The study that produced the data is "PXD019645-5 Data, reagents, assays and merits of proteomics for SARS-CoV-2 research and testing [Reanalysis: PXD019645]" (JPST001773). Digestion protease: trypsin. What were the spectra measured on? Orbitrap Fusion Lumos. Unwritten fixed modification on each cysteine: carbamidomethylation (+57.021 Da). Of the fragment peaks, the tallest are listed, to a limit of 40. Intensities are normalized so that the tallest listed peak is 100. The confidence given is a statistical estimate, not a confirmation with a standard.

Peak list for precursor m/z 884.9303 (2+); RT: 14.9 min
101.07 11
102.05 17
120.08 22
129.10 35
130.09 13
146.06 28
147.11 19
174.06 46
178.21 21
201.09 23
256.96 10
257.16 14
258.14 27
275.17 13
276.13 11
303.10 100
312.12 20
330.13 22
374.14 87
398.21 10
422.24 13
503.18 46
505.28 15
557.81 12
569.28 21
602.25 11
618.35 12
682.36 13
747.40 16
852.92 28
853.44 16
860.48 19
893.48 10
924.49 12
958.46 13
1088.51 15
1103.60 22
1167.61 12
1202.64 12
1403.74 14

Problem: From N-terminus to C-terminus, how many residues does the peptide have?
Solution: Its length is 14 residues.

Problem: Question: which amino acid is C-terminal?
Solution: Lysine [K].

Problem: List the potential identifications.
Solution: (ac)-MEAEVDKLELM(ox)FQK
Assignment confidence: very high
Other contenders: -

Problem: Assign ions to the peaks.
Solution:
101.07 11 imm. Q
102.05 17 imm. E
120.08 22 imm. F
129.10 35 y(1)-H2O
130.09 13 y(1)-NH3
146.06 28 a(1)
147.11 19 y(1)
174.06 46 b(1)
178.21 21 unassigned
201.09 23 internal-EA
256.96 10 unassigned
257.16 14 y(2)-H2O
258.14 27 y(2)-NH3
275.17 13 y(2)
276.13 11 internal-FQ
303.10 100 b(2)
312.12 20 unassigned
330.13 22 unassigned
374.14 87 b(3)
398.21 10 unassigned
422.24 13 y(3)
503.18 46 b(4)
505.28 15 y(4)-CH4SO
557.81 12 unassigned
569.28 21 y(4)
602.25 11 b(5)
618.35 12 unassigned
682.36 13 y(5)
747.40 16 unassigned
852.92 28 unassigned
853.44 16 unassigned
860.48 19 unassigned
893.48 10 unassigned
924.49 12 y(7)
958.46 13 b(8)
1088.51 15 unassigned
1103.60 22 unassigned
1167.61 12 y(9)
1202.64 12 unassigned
1403.74 14 unassigned

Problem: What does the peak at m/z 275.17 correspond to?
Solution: At m/z 275.17: y(2), corresponding to the last 2 residues (QK), charge 1+.